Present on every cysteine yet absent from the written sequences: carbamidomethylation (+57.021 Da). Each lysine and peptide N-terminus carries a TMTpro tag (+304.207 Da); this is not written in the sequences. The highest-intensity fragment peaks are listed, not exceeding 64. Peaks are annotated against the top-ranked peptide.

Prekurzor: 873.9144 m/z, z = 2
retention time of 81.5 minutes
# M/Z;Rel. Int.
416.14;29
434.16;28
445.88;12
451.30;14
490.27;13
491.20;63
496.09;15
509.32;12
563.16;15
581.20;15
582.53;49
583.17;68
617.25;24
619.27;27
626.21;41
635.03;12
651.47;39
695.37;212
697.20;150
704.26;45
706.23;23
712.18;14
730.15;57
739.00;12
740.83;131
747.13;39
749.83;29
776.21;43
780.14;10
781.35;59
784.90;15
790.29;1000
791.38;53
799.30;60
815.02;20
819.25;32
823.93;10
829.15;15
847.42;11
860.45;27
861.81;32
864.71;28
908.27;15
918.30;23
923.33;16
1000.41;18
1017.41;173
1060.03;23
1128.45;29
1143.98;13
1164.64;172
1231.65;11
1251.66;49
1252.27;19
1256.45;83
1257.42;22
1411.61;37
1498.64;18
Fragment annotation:
583.17: y5
1128.45: y10
1256.45: y11
491.20: b1
619.27: b2
747.13: b3
918.30: b5
1017.41: b6
1164.64: b7
1251.66: b8
1411.61: b9
1498.64: b10
1257.42: y11 isotope
Putative peptide: WQQGNVFSCSVM (confidence 99%)
Chemical formula: C70[13C]7H116N18[15N]2O22S2; Share of listed intensity explained: 24%; Backbone bonds with an ion: 9 of 11; Observed mass: 1745.814 Da; Residues whose order the peaks leave open: G4-N5, V11-M12

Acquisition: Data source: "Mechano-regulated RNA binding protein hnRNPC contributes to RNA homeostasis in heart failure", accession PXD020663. This one is from Homo sapiens. The study asks how extracellular matrix remodelling in heart failure changes the RNA-binding protein hnRNPC, its localisation to the sarcomeric Z-disk, and alternative splicing. The proteomics part uses hnRNPC immunoprecipitation and TMT-labelled quantitative proteomics. Proteolytic enzyme: trypsin. Instrument: Orbitrap Fusion Lumos, CID. Fragments were measured at unit resolution, so match them within 0.5 m/z.